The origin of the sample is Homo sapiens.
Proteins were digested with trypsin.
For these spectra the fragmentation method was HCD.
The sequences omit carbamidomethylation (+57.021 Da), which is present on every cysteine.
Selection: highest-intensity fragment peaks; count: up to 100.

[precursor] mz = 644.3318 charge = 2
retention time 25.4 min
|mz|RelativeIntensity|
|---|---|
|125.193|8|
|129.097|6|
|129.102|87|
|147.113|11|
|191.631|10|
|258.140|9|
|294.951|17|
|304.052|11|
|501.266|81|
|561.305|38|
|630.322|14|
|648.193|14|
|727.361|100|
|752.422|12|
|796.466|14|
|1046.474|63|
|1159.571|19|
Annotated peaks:
147.113 → y1 +K
501.266 → y4 +PQE
630.322 → y5 +E
727.361 → y6 +P
1046.474 → y9 +GFD
1159.571 → y10 +I
561.305 → b5
129.102 → y1-H2O
258.140 → y2-H2O
Likeliest peptide: KIGFDPEPQEK
Confidence: 0.99
Modified residues: none
Formula: C58H90N14O19
Share of listed intensity explained: 82%
Bonds covered: 6 of 10
From protein: Sperm-associated microtubule inner protein 4 (SPMIP4, Q8N865)
Measured neutral mass: 1286.649 Da